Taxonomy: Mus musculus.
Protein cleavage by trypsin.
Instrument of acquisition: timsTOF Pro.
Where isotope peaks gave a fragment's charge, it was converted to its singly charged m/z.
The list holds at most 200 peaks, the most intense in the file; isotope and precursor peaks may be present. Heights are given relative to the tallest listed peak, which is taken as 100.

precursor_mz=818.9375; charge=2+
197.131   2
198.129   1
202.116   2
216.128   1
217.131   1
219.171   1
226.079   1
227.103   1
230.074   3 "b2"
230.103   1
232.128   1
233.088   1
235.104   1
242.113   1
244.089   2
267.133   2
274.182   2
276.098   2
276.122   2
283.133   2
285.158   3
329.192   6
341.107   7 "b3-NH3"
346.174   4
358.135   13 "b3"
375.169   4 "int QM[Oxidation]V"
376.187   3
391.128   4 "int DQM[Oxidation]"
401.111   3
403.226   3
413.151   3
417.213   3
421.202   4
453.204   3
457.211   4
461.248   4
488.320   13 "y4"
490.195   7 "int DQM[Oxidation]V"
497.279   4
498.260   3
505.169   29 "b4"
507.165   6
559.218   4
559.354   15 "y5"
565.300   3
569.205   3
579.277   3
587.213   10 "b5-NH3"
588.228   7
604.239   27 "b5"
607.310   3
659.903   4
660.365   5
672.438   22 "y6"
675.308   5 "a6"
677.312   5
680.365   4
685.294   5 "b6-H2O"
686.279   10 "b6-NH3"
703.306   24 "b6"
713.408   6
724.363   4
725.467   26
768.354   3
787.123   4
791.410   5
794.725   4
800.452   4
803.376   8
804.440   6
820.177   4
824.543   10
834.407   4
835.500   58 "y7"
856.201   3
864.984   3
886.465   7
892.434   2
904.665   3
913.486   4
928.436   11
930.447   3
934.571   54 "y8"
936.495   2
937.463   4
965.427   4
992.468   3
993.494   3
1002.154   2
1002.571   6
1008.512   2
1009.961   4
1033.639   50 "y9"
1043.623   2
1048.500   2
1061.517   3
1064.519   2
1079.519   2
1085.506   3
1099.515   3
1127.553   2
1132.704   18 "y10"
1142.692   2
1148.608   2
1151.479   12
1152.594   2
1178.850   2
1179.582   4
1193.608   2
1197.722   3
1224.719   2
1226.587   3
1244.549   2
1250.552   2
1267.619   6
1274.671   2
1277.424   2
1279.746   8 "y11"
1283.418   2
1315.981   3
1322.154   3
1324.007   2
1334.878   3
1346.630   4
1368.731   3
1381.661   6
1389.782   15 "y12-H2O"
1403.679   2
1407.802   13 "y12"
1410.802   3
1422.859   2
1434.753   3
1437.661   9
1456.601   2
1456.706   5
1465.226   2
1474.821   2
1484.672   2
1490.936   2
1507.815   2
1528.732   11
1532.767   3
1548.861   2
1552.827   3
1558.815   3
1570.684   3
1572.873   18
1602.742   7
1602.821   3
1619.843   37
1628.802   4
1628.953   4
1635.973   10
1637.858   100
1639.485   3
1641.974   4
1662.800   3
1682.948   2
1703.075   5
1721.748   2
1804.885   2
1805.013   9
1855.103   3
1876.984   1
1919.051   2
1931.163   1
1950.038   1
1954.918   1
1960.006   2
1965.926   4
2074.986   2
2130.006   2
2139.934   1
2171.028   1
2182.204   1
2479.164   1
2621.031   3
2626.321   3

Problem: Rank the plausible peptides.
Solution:
1) NDQM[Oxidation]VVVYLASLIR (almost certain, 99%)

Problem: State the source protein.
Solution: 26S proteasome non-ATPase regulatory subunit 7 (Psmd7, P26516), residues 254 to 267.